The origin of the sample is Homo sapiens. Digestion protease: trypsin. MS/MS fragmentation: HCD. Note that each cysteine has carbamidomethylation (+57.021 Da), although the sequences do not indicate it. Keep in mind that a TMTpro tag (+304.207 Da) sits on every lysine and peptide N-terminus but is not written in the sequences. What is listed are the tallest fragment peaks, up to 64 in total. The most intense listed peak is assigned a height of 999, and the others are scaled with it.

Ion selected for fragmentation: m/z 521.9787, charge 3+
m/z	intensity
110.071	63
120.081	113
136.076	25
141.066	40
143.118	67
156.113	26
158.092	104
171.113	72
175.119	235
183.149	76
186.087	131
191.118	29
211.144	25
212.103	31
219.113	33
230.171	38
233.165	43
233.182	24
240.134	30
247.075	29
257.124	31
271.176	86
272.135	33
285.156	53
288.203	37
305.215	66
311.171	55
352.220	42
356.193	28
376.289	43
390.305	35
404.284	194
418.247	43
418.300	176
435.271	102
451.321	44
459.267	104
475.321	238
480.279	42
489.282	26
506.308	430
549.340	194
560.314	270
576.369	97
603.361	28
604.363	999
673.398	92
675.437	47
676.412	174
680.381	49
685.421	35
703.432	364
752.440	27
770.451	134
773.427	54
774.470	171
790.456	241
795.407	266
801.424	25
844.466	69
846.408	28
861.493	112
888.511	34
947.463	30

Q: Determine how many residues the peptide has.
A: The peptide is 12 residues long.

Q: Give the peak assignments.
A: 175.12 is y(1) +R, 288.20 is y(2) +I, 435.27 is y(3) +F, 506.31 is y(4) +A, 676.41 is y(6) +AV, 790.46 is y(7) +N, 861.49 is y(8) +A, 404.28 is b(1) +V, 475.32 is b(2) +A, 604.36 is b(3) +E, 703.43 is b(4) +V, 774.47 is b(5) +A, 888.51 is b(6) +N, 158.09 is y(1)-NH3, 271.18 is y(2)-NH3, 418.25 is y(3)-NH3, 489.28 is y(4)-NH3, 773.43 is y(7)-NH3, 844.47 is y(8)-NH3, 685.42 is b(4)-H2O, 376.29 is a(1), 576.37 is a(3), 675.44 is a(4), 143.12 is int(VA-CO), 171.11 is int(VA), 186.09 is int(AN), 191.12 is int(AF-CO), 219.11 is int(AF), 257.12 is int(ANA), 285.16 is int(VAN), 356.19 is int(VANA), 120.08 is F immonium, 305.22 is tag ion

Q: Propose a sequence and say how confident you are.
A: VAEVANAVAFIR
Assignment confidence: confident, 99%
Alternative assignments: -